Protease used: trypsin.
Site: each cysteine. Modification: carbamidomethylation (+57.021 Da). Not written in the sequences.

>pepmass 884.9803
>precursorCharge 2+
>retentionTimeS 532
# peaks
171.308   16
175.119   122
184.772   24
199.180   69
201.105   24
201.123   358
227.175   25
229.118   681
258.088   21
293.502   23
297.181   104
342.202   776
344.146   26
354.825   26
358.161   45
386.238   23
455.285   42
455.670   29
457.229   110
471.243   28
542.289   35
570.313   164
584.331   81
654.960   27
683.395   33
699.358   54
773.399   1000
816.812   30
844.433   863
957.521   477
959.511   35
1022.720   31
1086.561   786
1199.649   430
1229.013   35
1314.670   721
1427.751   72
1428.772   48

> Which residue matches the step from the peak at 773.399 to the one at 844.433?
Subtraction gives 71.034, which matches the residue mass of alanine (A) (71.037).

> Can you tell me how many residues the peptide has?
15 residues long.

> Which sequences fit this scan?
DLLLDIEIAPCEIVR (confident)

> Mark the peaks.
[(175.12, "y1+"), (199.18, "LL-CO internal"), (201.12, "a2+"), (227.18, "LL internal"), (229.12, "b2+"), (258.09, "PC internal"), (342.20, "b3+"), (358.16, "DIE internal"), (455.29, "b4+"), (471.24, "LDIE internal"), (570.31, "b5+"), (683.40, "b6+"), (773.40, "y6+"), (844.43, "y7+"), (957.52, "y8+"), (1086.56, "y9+"), (1199.65, "y10+"), (1314.67, "y11+"), (1427.75, "y12+")]

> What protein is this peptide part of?
Pantothenate synthetase (panC, P56061, Helicobacter pylori), residues 163 to 177.